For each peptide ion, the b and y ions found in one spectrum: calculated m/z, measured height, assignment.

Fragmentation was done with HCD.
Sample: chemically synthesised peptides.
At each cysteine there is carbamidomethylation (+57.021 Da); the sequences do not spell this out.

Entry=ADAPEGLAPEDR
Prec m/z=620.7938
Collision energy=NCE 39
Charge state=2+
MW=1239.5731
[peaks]
175.119;440 y1 / 187.071;260 b2 / 258.108;60 b3
290.146;260 y2 / 355.161;40 b4 / 419.188;30 y3
492.243;100 y9^2 / 516.241;599 y4 / 587.278;539 y5
700.362;160 y6 / 757.384;999 y7 / 886.427;549 y8
983.479;330 y9 / 1054.516;30 y10

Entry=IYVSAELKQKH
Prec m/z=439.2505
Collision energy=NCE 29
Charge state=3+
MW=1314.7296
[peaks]
156.077;999 y1 / 277.155;290 b2 / 284.172;50 y2
327.208;70 y5^2 / 376.223;10 b3 / 391.730;40 y6^2
412.230;70 y3 / 427.248;150 y7^2 / 452.761;40 b8^2
470.764;639 y8^2 / 520.298;849 y9^2 / 540.325;100 y4
601.830;410 y10^2 / 653.409;100 y5 / 663.335;20 b6
782.452;70 y6 / 853.489;80 y7 / 904.514;10 b8
940.521;210 y8

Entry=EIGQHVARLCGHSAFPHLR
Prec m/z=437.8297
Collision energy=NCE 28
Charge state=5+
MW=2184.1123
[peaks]
175.119;140 y1 / 213.135;80 y3^2 / 243.134;140 b2
261.661;420 y4^2 / 288.203;300 y2 / 322.175;50 y8^3
335.195;130 y5^2 / 414.230;70 y7^2 / 425.262;290 y3
482.759;140 y8^2 / 484.254;40 y12^3 / 507.933;100 y13^3
522.315;999 y4 / 540.956;150 y14^3 / 582.801;20 b10^2
586.642;340 y15^3 / 591.285;20 y10^2 / 648.336;40 y17^3
669.383;150 y5 / 740.420;50 y6 / 761.396;80 y13^2
810.931;20 y14^2 / 827.452;60 y7

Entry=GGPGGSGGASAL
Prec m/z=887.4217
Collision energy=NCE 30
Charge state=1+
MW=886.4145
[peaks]
212.103;110 b3 / 269.124;150 b4 / 326.146;410 b5
413.178;380 b6 / 470.199;120 b7 / 598.258;350 b9
685.290;330 b10 / 756.327;270 b11 / 773.379;999 y10

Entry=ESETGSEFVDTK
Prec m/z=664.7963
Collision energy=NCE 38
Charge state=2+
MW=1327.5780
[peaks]
147.113;290 y1 / 217.082;380 b2 / 248.160;999 y2
346.124;30 b3 / 363.187;649 y3 / 462.256;300 y4
492.238;50 y9^2 / 609.324;340 y5 / 738.367;110 y6
825.399;230 y7 / 882.420;340 y8 / 983.468;190 y9
1112.511;30 y10 / 1199.543;30 y11

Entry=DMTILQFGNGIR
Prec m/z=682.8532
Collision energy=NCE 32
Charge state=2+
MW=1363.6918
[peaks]
175.119;130 y1 / 247.075;300 b2 / 288.203;30 y2
345.224;50 y3 / 348.122;470 b3 / 452.754;20 y8^2
459.267;50 y4 / 461.206;100 b4 / 516.289;310 y5
574.291;30 b5 / 663.357;539 y6 / 791.416;739 y7
904.500;999 y8 / 1017.584;210 y9 / 1118.632;150 y10